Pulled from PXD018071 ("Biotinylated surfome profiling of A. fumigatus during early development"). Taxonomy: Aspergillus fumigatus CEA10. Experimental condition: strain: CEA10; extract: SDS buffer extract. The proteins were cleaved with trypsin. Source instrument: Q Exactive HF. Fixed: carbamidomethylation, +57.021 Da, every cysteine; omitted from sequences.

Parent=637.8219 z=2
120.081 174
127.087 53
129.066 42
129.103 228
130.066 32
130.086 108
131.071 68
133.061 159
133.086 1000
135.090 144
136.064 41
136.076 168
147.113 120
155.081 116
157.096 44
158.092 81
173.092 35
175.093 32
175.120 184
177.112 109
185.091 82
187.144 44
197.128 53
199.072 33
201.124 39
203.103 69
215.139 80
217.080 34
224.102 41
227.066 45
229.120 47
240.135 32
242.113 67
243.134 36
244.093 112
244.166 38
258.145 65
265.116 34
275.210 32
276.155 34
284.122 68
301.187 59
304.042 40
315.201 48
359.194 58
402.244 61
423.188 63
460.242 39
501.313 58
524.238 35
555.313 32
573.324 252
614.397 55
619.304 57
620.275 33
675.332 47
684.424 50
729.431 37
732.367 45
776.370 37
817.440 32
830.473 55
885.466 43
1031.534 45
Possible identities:
* DQSNTDLVNLR, 90%
Modifications: none; Matched intensity: 14%; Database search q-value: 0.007; Taxon: Aspergillus fumigatus
Matched peaks:
158.092	y1-NH3
175.120	y1
227.066	b2-NH3
244.093	b2
402.244	y3
501.313	y4
614.397	y5
729.431	y6
830.473	y7
1031.534	y9